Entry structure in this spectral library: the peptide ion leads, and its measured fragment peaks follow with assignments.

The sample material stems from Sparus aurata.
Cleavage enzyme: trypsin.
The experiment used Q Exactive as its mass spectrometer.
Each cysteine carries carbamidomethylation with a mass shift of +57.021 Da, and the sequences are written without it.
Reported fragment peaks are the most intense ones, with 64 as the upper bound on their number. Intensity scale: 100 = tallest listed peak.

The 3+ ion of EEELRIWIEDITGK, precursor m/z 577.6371
120.0806 64
129.0656 19
129.1019 53 y1-H2O
130.0648 32
130.0859 26 y1-NH3
132.0805 8
133.0604 10
136.0753 23
147.1123 41 y1
159.0912 100 immonium W
167.0810 12
175.1184 12
185.1643 10
186.1230 13 y2-H2O
187.0859 14
187.1435 8 int. IT-CO
195.0758 15
201.1227 29 y4-NH3^2
204.1336 44 y2
213.0862 18
215.1382 13 int. IT
228.1332 11
229.1176 8 int. DI
231.0967 17 a2
234.1439 10
235.1181 13
237.1339 11
241.0810 30 b2-H2O
244.0920 24
260.1959 13
272.1735 9
290.1314 9
305.1809 62 y3
358.1589 15 int. IED
370.1226 9 b3-H2O
407.2638 8
418.2648 24 y4
441.1961 8
452.2245 8
455.7415 9
469.7390 14 b7-H2O^2
533.2914 33 y5
565.3079 9
615.8447 14 y10^2
639.3070 56 b5-H2O
644.3232 13 y6-H2O
662.3332 63 y6
666.3447 9
672.3844 17 y11^2
694.3748 28
724.3958 15
736.9062 24 y12^2
737.4073 24 y12^2+i
739.4793 11
752.3910 49 b6-H2O
775.4164 39 y7
777.3830 8
795.3980 8
798.4365 12
807.4588 15
838.5469 17
910.4764 11
938.4697 42 b7-H2O
1055.5472 13
P(correct): 0.99

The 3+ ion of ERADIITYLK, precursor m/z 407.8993
86.0965 100 immonium L/I
88.0394 2 immonium D
101.0707 2
102.0547 2 a1
104.0526 13
110.0709 15
120.0803 17
129.1015 11 y1-H2O
130.0855 6 y1-NH3
136.0749 17 immonium Y
141.1014 4
143.1170 2
147.1118 14 y1
157.1326 5
158.0915 2
165.1013 1
166.0853 6
169.1325 3
173.1272 2
175.1179 8
185.1273 3
197.1272 3 int. IT-H2O
199.1793 3
201.1221 1
215.1377 8 int. IT
222.0932 5
227.6044 1 b4-H2O^2
233.1635 1
237.1218 12 int. TY-CO
242.1846 2 y2-H2O
243.1326 3
245.1218 1
249.1581 7 int. YL-CO
257.1378 4
260.1952 14 y2
262.1492 2
265.1165 11 int. TY
267.1145 18
272.1730 3
276.1326 1
277.1529 2 int. YL
279.1547 1
285.1326 2
295.1091 3
360.1890 2 int. ITY-H2O
378.1997 2 int. ITY
400.2284 3
423.2574 5 y3
454.2015 5 b4-H2O
472.2121 49 b4
515.3178 4
522.3002 19
524.3046 17 y4
531.3000 6
557.2998 2 a5
567.2847 2 b5-H2O
585.2960 23 b5
585.3423 3
628.4122 2
637.3881 3 y5
678.3677 6
685.3619 12
698.3794 1 b6
813.4503 2
P(correct): 0.99

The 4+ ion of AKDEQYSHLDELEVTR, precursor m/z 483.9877
136.0751 50 immonium Y
143.1173 13
147.1121 44
158.0918 14 y1-NH3
171.1120 10
173.1277 11 int. VT-CO
175.1182 69 y1
180.1010 11
183.1121 22 b2-NH3
185.1640 9
187.1069 8
197.1276 15
200.1384 22 b2
201.1224 20 int. VT
214.1173 8
215.1382 12
217.1361 11
219.1481 18
225.0973 7 int. SH
226.1171 7
229.1176 8 int. LD
239.1127 18
242.1487 7
245.0757 10 int. DE
247.1428 14
249.1586 9
251.1491 8 int. HL
259.1387 19 y2-NH3
260.1958 8
276.1654 59 y2
294.1796 17
315.1648 8 b3
352.1953 7
375.2050 23
375.2335 100 y3
385.2314 8
419.2272 18
453.2067 8 int. SHLD
466.2157 7
480.2121 11 b8^2
486.2648 42 y4-H2O
495.2552 8
504.2753 76 y4
511.2958 7
523.2603 15
566.2899 15
594.2673 45 b10^2
617.3722 18
622.3292 20
639.3546 8
644.7910 12
658.7883 42 b11^2
691.3411 9
721.3952 17
722.3475 11
730.4585 10
750.3836 10
754.3552 11
767.4138 9
868.3954 8
873.3691 9
959.4129 9 b8
988.3954 17
1117.4358 14
P(correct): 0.99